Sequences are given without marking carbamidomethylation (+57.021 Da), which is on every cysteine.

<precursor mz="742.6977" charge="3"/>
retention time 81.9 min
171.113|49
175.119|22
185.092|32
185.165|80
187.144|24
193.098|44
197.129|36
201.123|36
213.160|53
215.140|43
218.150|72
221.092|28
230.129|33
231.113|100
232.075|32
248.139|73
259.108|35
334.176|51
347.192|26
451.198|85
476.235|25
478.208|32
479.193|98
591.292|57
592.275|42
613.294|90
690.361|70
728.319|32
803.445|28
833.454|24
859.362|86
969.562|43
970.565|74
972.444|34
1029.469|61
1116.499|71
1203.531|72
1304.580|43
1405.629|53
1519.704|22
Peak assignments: 171.113 -> internal GI, 185.165 -> internal LV-CO, 187.144 -> internal LT-CO, 193.098 -> internal GY-CO, 197.129 -> internal LT-H2O, 201.123 -> y2-NH3, 213.160 -> internal LV, 215.140 -> internal LT, 218.150 -> y2, 221.092 -> internal GY, 248.139 -> a2, 259.108 -> b2-NH3, 334.176 -> internal GYL, 347.192 -> y3, 476.235 -> y4, 478.208 -> b4-H2O, 479.193 -> b4-NH3, 591.292 -> b5-H2O, 592.275 -> b5-NH3, 613.294 -> y5, 690.361 -> b6-H2O, 728.319 -> y6, 803.445 -> b7-H2O, 859.362 -> y7, 972.444 -> y8, 1029.469 -> y9, 1116.499 -> y10, 1203.531 -> y11, 1304.580 -> y12, 1405.629 -> y13
Best match: QFGYLVLTTSSGIMDHEEAK - confident, 99%
Monoisotopic mass: 2225.0674 Da
Mass error: +1.7 ppm
Intensity explained: 77%
Cleavages seen: 12 of 19
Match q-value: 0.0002
Order not shown by the fragments: Q1-L7, A19-K20

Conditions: Proteins were digested with trypsin. Mass spectrometer: Q Exactive.